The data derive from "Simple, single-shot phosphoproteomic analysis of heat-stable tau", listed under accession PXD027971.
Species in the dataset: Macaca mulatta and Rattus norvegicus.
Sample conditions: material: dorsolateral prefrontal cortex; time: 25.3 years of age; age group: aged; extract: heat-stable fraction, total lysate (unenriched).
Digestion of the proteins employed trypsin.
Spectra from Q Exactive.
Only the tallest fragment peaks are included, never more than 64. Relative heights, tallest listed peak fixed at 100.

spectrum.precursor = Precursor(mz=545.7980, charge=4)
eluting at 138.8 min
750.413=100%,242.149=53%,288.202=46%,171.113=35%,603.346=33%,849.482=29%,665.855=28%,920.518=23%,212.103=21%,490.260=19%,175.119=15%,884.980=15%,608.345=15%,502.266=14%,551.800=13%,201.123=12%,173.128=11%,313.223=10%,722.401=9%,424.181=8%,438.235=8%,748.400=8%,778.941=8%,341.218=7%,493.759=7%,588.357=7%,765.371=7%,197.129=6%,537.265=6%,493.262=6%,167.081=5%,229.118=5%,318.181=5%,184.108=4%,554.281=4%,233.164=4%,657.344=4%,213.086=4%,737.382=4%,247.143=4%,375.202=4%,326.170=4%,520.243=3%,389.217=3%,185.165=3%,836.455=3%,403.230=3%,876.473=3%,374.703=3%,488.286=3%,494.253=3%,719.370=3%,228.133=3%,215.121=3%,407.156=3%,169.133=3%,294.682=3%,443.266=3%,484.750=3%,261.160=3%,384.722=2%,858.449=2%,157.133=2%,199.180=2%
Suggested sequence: VTPNPDLLDLVQTADEKRR (prob. 0.99)
Modifications: none
Molecular formula: C93H158N28O32
Explained intensity: 32%
Order not fixed by the main ion series: V1-T2, P3-N4, T13-D15, E16-R18
Peak identities:
m/z 175.119: y1
m/z 588.357: y4
m/z 294.682: y4^2
m/z 438.235: y7^2
m/z 502.266: y8^2
m/z 551.800: y9^2
m/z 608.345: y10^2
m/z 665.855: y11^2
m/z 722.401: y12^2
m/z 778.941: y13^2
m/z 836.455: y14^2
m/z 884.980: y15^2
m/z 201.123: b2
m/z 737.382: b7
m/z 858.449: y7-NH3
m/z 493.262: y8-H2O^2
m/z 493.759: y8-NH3^2
m/z 657.344: y11-NH3^2
m/z 876.473: y15-NH3^2
m/z 719.370: b7-H2O
m/z 173.128: a2
m/z 326.170: PDL internal
m/z 341.218: LVQ internal
m/z 424.181: PNPD internal
m/z 537.265: PNPDL internal
m/z 554.281: PDLLD internal